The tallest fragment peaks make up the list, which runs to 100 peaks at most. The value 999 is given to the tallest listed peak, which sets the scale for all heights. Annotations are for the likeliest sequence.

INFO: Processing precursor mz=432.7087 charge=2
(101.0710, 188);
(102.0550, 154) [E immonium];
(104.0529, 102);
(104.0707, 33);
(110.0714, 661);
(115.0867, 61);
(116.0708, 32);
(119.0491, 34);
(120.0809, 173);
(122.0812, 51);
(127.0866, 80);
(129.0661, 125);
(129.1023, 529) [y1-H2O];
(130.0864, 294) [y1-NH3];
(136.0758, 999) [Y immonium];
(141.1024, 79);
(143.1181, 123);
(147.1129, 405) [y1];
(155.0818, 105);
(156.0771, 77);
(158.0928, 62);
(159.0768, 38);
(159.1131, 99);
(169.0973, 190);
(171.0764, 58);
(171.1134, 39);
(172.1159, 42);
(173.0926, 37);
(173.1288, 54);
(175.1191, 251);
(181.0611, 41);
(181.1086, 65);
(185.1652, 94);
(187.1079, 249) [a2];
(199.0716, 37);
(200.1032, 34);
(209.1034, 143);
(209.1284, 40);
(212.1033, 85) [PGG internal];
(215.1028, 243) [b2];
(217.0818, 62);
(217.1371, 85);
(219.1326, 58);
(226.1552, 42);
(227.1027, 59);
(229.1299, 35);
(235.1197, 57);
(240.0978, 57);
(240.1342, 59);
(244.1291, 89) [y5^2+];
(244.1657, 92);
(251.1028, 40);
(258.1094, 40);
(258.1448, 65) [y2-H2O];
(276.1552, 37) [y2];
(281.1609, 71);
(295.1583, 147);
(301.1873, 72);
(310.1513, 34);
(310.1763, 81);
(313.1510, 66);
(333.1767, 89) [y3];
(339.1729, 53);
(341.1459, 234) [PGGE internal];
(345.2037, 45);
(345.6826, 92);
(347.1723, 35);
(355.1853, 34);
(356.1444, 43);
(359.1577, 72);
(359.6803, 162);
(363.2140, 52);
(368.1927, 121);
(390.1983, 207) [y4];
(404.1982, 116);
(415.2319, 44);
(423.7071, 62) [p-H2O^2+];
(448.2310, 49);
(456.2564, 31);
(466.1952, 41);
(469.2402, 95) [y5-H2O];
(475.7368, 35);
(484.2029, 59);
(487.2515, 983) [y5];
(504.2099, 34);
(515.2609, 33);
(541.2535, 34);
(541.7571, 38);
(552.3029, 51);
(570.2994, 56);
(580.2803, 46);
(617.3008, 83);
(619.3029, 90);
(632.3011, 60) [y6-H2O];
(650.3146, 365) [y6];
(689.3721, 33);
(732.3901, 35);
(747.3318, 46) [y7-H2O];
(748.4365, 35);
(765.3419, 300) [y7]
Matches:
  VDYPGGEK (prob. 0.99)
Modified residues: none; Molecular formula: C38H57N9O14; Precursor mass error: +0.4 ppm; Explained intensity: 48%; Neutral mass: 863.403 Da; Residues whose order the peaks leave open: none

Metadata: Proteins were proteolysed with trypsin. Frag. method: HCD.